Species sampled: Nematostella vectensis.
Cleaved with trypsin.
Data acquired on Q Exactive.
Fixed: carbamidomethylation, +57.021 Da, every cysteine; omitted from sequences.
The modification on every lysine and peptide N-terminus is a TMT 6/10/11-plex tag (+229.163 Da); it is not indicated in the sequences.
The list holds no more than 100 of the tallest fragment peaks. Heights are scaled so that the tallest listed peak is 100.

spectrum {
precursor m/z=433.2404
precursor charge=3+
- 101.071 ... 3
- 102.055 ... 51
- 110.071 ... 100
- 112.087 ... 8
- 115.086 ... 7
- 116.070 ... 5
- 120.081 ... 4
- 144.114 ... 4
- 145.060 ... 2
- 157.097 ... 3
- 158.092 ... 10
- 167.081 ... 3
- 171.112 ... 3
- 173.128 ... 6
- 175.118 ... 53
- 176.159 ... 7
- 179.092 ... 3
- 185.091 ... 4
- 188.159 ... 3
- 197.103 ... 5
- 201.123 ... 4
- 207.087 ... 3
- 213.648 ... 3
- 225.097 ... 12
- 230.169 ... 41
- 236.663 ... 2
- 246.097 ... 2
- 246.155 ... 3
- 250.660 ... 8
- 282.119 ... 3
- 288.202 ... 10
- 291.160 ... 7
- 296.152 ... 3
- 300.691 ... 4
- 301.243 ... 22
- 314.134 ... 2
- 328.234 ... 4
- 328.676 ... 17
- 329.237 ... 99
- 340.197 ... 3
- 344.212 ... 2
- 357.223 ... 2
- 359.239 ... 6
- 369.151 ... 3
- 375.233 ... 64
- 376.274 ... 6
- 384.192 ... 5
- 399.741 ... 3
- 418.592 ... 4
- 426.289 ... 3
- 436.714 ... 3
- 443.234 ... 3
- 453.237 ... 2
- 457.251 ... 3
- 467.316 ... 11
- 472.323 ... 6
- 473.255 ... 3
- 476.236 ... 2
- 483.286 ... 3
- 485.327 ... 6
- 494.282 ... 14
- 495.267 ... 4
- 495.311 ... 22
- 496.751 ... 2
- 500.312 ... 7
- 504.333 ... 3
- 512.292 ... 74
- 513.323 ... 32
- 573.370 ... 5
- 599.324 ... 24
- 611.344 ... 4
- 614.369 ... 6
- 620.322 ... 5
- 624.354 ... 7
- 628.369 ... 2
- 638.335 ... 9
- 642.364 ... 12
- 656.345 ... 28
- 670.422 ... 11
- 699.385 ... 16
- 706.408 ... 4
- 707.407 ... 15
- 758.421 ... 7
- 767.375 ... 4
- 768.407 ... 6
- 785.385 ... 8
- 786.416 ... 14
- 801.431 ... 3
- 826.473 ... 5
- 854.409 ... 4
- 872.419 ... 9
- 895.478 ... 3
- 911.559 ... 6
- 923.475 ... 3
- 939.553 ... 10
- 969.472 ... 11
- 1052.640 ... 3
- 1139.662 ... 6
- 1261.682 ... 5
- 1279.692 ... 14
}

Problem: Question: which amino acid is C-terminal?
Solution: Arginine, R.

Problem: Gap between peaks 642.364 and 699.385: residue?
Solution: They sit 57.021 apart, and that matches glycine (G) (residue mass 57.021).

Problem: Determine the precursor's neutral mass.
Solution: 1296.699 Da, the result of (m/z minus 1.00728) times 3.

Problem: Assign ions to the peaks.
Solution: y1 +R = 175.118 | y2 +L = 288.202 | y3 +S = 375.233 | y4 +H = 512.292 | y5 +S = 599.324 | y6 +G = 656.345 | y6^2+ = 328.676 | y7 +E = 785.385 | y8 +S = 872.419 | y8^2+ = 436.714 | y9 +P = 969.472 | b1 +V = 329.237 | b2 +P = 426.289 | b3 +S = 513.323 | b4 +E = 642.364 | b5 +G = 699.385 | b6 +S = 786.416 | b7 +H = 923.475 | y1-NH3 = 158.092 | y3-H2O = 357.223 | y4-H2O = 494.282 | y4-NH3 = 495.267 | y5-H2O^2+ = 291.160 | y6-H2O = 638.335 | y7-H2O = 767.375 | y7-H2O^2+ = 384.192 | y8-H2O = 854.409 | y9-H2O^2+ = 476.236 | b3-H2O = 495.311 | b4-H2O = 624.354 | b6-H2O = 768.407 | b7-H2O^2+ = 453.237 | b8-H2O^2+ = 496.751 | a1 = 301.243 | a3 = 485.327 | a4 = 614.369 | a6 = 758.421 | a7 = 895.478 | internal GS = 145.060 | internal PS-CO = 157.097 | internal PS-H2O = 167.081 | internal SL-CO = 173.128 | internal PS = 185.091 | internal SH-CO = 197.103 | internal SL = 201.123 | internal SH-H2O = 207.087 | internal SH = 225.097 | internal GSH = 282.119 | internal PSE = 314.134 | internal GSHS = 369.151 | immonium E = 102.055 | immonium H = 110.071 | immonium R-NH3 = 112.087 | whole tag = 230.169

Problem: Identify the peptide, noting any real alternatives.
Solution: VPSEGSHSLR (confidence 0.99)